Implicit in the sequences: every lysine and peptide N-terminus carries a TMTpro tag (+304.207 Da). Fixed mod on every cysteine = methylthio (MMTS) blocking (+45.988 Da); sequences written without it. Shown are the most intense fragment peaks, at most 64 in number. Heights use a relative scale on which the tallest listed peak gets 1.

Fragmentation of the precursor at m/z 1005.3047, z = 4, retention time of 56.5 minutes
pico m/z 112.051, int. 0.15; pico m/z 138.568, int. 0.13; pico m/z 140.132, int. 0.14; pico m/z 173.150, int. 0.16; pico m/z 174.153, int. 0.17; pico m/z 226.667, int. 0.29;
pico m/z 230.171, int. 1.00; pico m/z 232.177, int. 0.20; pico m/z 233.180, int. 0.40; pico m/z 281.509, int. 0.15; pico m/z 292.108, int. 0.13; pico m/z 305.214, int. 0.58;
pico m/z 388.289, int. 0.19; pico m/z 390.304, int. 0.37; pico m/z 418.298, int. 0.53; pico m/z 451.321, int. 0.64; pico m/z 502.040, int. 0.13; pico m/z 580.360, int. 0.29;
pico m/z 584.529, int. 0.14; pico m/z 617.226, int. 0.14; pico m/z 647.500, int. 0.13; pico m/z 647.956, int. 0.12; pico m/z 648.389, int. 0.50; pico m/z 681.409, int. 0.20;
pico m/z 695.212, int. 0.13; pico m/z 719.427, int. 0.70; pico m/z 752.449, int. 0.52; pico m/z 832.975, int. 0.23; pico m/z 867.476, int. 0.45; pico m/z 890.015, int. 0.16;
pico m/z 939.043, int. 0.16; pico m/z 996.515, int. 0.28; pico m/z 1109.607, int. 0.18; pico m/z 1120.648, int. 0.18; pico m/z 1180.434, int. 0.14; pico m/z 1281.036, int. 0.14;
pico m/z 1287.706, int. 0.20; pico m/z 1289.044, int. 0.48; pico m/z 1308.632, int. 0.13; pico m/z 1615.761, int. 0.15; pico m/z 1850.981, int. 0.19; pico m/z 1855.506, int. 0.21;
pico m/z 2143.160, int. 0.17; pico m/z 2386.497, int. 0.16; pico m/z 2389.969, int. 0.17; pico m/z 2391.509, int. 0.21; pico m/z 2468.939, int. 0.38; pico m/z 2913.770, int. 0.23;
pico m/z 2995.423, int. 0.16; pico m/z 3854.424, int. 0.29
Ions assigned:
451.321 → y1
580.360 → y2
681.409 → y3
752.449 → y4
867.476 → y5
996.515 → y6
1109.607 → y7
418.298 → b1
648.389 → b3
719.427 → b4
832.975 → b10²⁺
939.043 → b12²⁺
390.304 → a1
305.214 → cleaved tag
First choice: ITEAPASEKEIVEVKEENIEDATEK
P(correct): 99%
Calculated mass: 4017.2152 Da | Share of listed intensity explained: 42% | Bond coverage: 12 of 24 | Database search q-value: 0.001 | Measured neutral mass: 4017.190 Da | Order not fixed by the main ion series: T2-E3, P5-E10, I11-V12, E13-N18

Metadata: Material from Homo sapiens was analysed. Conditions of this sample: strain: LNCaP; material: nuclear lysate. Digest: trypsin. Peptides were fragmented with HCD and the spectra were recorded on Orbitrap Exploris 480.